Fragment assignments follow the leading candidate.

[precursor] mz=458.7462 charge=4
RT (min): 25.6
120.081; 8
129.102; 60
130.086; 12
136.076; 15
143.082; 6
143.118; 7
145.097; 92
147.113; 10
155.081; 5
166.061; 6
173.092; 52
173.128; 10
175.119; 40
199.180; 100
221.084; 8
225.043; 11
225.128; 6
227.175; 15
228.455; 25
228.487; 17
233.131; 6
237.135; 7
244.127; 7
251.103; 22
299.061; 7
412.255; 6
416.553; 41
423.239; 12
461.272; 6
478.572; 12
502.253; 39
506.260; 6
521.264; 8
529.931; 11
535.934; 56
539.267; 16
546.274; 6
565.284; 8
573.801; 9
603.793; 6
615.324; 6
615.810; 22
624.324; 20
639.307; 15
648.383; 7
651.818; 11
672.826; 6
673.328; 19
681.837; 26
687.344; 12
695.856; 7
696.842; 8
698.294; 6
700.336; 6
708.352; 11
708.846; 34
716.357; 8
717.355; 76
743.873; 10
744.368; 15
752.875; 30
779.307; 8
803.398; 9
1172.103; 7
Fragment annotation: 175.119 [y1], 423.239 [y6++], 573.801 [y9++], 624.324 [y10++], 416.553 [y10+++], 681.837 [y11++], 717.355 [y12++], 478.572 [y12+++], 752.875 [y13++], 502.253 [y13+++], 803.398 [y14++], 535.934 [y14+++], 227.175 [b2], 565.284 [y9-NH3++], 615.324 [y10-H2O++], 615.810 [y10-NH3++], 672.826 [y11-H2O++], 673.328 [y11-NH3++], 708.352 [y12-H2O++], 708.846 [y12-NH3++], 743.873 [y13-H2O++], 744.368 [y13-NH3++], 199.180 [a2], 143.082 [internal-AA], 145.097 [internal-TA-CO], 155.081 [internal-TA-H2O], 173.092 [internal-TA], 244.127 [internal-TAA]
Peptide call: LITAADTTAEQRRTER, near certain
Modifications: none
Calculated monoisotopic mass: 1830.9548 Da
Matched intensity: 66%
Taxon: Homo sapiens
Stretches of unproven order: T8-E10, Q11-E15

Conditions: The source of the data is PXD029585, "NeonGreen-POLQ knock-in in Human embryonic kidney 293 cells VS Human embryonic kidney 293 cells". Sample source (organism): Homo sapiens. Experimental condition: strain: HEK-293T; material: nuclear extract; extract: mNeonGreen-Trap immunoprecipitation. Digestion of the proteins employed trypsin. Instrument: Orbitrap Exploris 480, HCD.